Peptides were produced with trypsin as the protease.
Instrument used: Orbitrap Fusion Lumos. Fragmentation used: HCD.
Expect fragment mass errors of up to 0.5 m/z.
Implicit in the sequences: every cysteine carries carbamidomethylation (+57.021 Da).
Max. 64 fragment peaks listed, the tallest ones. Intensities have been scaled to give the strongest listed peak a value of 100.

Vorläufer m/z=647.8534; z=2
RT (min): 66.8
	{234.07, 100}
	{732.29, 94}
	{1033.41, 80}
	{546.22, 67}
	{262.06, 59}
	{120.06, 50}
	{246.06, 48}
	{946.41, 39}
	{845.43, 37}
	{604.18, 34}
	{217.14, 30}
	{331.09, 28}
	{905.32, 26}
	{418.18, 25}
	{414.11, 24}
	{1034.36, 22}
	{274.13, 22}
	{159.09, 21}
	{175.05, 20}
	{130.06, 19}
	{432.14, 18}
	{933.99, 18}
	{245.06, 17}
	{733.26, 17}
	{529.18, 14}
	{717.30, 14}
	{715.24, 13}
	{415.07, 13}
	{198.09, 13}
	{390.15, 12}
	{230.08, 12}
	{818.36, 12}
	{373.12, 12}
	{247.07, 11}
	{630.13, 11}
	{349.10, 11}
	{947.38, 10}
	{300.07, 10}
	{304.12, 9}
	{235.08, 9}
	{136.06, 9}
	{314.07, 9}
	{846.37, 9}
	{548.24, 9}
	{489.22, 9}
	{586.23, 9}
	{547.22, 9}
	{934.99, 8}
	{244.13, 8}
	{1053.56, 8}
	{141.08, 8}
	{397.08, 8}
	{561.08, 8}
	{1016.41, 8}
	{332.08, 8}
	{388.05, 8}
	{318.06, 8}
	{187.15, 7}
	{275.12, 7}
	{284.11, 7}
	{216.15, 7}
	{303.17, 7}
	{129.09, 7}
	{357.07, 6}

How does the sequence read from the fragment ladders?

The 2+ precursor ion, m/z 647.8534, has neutral mass 1293.692 Da.

Start at 19.018 (water plus a proton) and follow the y series from the C-terminus:
y2 303.17: +284.15 = a gap (could be F + H, or H + M(+15.99), or K/Q + R, in either order)
y3 390.15: +86.98 = S
y4 489.22: +99.07 = V
y5 546.22: +57.00 = G
y6 732.29: +186.07 = W
y7 845.43: +113.14 = L/I
y8 946.41: +100.98 = T
y9 1033.41: +87.00 = S
Last y ion to MH+: 261.29 = a gap (could be C(+57.02) + T, or F + N, or M(+15.99) + N, in either order)

b ladder, read from the N-terminal end, beginning with a proton (1.007):
b2 262.06: +261.05 = a gap (could be C(+57.02) + T, or F + N, or M(+15.99) + N, in either order)
b3 349.10: +87.04 = S
b ion 905.32: +556.22 = a gap that this step does not resolve
Delta mass, final b ion to full peptide (MH+ minus water): 371.37 = a gap that this step does not resolve

Combined: [261.05]STLWGVS[284.15]. These steps give only the mass of each gap. Any L could be I.

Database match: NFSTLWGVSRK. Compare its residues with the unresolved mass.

261.05: NF, 261.111 by calculation
284.15: RK, 284.196 by calculation
The peptide's calculated mass is 1293.683 Da.

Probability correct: 99%
Labelled peaks:
120.06	imm F
129.09	y1-H2O
130.06	y1-NH3
159.09	imm W
234.07	a2
245.06	b2-NH3
262.06	b2
303.17	y2
331.09	b3-H2O
349.10	b3
373.12	y3-NH3
390.15	y3
432.14	b4-H2O
489.22	y4
529.18	y5-NH3
546.22	y5
547.22	y5+i
715.24	y6-NH3
732.29	y6
733.26	y6+i
845.43	y7
846.37	y7+i
905.32	b8
946.41	y8
947.38	y8+i
1016.41	y9-NH3
1033.41	y9
1034.36	y9+i